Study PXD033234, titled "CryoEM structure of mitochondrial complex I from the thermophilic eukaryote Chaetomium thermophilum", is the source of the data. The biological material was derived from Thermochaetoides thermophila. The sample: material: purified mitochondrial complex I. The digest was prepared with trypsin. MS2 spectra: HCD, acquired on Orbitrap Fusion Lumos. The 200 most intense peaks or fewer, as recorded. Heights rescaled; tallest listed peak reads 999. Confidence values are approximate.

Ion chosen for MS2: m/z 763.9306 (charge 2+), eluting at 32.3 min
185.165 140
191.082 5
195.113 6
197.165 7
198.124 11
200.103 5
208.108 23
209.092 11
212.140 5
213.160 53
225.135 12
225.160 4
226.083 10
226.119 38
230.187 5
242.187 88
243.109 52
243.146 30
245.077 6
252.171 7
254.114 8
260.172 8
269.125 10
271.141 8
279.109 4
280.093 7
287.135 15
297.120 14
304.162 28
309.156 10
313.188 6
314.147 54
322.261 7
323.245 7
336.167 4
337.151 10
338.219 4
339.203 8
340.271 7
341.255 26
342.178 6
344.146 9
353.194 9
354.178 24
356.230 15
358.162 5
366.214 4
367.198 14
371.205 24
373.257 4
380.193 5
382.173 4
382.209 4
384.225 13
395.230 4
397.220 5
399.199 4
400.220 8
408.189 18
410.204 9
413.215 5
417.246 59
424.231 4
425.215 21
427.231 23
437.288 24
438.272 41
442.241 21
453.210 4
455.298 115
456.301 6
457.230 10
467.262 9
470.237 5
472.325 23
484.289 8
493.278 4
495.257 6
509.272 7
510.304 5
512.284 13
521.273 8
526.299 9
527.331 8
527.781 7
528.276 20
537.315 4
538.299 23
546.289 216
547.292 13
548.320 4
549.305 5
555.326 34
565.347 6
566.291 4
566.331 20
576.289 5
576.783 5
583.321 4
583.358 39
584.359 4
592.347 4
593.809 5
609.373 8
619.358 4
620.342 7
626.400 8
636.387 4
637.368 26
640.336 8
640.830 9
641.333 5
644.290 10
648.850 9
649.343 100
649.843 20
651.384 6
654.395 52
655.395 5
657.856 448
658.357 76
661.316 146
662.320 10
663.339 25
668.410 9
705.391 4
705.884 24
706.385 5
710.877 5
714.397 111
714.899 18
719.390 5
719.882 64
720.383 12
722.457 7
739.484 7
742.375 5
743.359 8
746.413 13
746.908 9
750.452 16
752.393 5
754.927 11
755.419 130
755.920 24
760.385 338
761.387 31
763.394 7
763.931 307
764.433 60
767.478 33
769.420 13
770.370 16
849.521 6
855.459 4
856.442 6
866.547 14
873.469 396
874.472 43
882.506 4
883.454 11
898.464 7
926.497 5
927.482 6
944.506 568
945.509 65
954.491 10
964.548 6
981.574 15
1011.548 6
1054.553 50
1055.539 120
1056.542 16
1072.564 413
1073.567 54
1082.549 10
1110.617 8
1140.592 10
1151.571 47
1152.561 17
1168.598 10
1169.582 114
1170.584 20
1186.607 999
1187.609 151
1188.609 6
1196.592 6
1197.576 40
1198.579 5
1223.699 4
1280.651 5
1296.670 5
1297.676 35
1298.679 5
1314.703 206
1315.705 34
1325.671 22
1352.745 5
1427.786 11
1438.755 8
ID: VLKNQAIVDEIER
Estimated confidence: 99%
Mods: none
Elemental formula: C66H115N19O22
Intensity explained: 86%
Bond coverage: 12 of 12
Organism: Chaetomium thermophilum
Neutral mass: 1525.847 Da
Stretches of unproven order: none
Assigned peaks:
  304.162 y2
  417.246 y3
  546.289 y4
  661.316 y5
  760.385 y6
  873.469 y7
  944.506 y8
  1072.564 y9
  1186.607 y10
  593.809 y10++
  1314.703 y11
  657.856 y11++
  1427.786 y12
  714.397 y12++
  213.160 b2
  341.255 b3
  455.298 b4
  583.358 b5
  654.395 b6
  767.478 b7
  866.547 b8
  981.574 b9
  1110.617 b10
  1223.699 b11
  1352.745 b12
  287.135 y2-NH3
  400.220 y3-NH3
  528.276 y4-H2O
  644.290 y5-NH3
  742.375 y6-H2O
  743.359 y6-NH3
  855.459 y7-H2O
  856.442 y7-NH3
  926.497 y8-H2O
  927.482 y8-NH3
  1054.553 y9-H2O
  1055.539 y9-NH3
  527.781 y9-H2O++
  1168.598 y10-H2O
  1169.582 y10-NH3
  1297.676 y11-NH3
  648.850 y11-H2O++
  649.343 y11-NH3++
  705.391 y12-H2O++
  705.884 y12-NH3++
  323.245 b3-H2O
  437.288 b4-H2O
  438.272 b4-NH3
  565.347 b5-H2O
  566.331 b5-NH3
  636.387 b6-H2O
  637.368 b6-NH3
  750.452 b7-NH3
  849.521 b8-NH3
  964.548 b9-NH3
  185.165 a2
  626.400 a6
  739.484 a7
  754.927 p-H2O++
  755.419 p-NH3++
  763.931 p++
  200.103 internal QA
  242.187 internal LK
  243.109 internal NQ
  243.146 internal KN
  245.077 internal DE
  313.188 internal QAI
  314.147 internal NQA
  344.146 internal VDE
  356.230 internal LKN
  358.162 internal DEI
  371.205 internal KNQ
  427.231 internal NQAI
  442.241 internal KNQA
  457.230 internal IVDE
  484.289 internal LKNQ
  456.301 b4 M+1
  547.292 y4 M+1
  584.359 b5 M+1
  649.843 y11-NH3++ M+1
  655.395 b6 M+1
  658.357 y11++ M+1
  662.320 y5 M+1
  706.385 y12-NH3++ M+1
  714.899 y12++ M+1
  755.920 p-NH3++ M+1
  761.387 y6 M+1
  764.433 p++ M+1
  874.472 y7 M+1
  945.509 y8 M+1
  1056.542 y9-NH3 M+1
  1073.567 y9 M+1
  1170.584 y10-NH3 M+1
  1187.609 y10 M+1
  1188.609 y10 M+2
  1298.679 y11-NH3 M+1
  1315.705 y11 M+1